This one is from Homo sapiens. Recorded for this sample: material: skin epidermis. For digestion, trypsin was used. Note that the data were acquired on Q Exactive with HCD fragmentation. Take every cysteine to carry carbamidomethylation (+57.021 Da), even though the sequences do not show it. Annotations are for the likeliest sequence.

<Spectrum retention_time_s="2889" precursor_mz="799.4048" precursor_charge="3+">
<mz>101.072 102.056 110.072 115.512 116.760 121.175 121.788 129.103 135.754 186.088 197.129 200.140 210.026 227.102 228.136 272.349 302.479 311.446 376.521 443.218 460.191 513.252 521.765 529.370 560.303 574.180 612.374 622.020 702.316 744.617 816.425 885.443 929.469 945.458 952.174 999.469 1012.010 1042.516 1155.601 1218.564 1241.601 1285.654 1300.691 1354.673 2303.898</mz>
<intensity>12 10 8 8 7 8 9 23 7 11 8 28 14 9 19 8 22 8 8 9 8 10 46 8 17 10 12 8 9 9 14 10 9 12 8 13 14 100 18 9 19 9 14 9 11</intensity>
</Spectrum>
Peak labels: 101.072 = imm(Q); 102.056 = imm(E); 129.103 = y(1)-H2O; 186.088 = int(GQ); 200.140 = a(2); 227.102 = int(PE); 228.136 = b(2); 513.252 = y(9)-NH3++; 521.765 = y(9)++; 560.303 = y(5); 816.425 = y(7); 945.458 = y(8); 999.469 = b(8); 1012.010 = y(17)-NH3++; 1042.516 = y(9); 1155.601 = y(10); 1241.601 = b(10); 1354.673 = b(11)
Call: NLEQEEKQLELPEQQEGQVK
Confidence: 90%
Mods: none
Monoisotopic mass: 2395.1867 Da
Explained intensity: 60%
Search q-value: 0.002
From protein: Involucrin (IVL, P07476)
Location: 462-481
Organism: Homo sapiens
Measured neutral mass: 2395.193 Da
Order not fixed by the main ion series: N1-L2, E3-Q8, L9-E10, E16-K20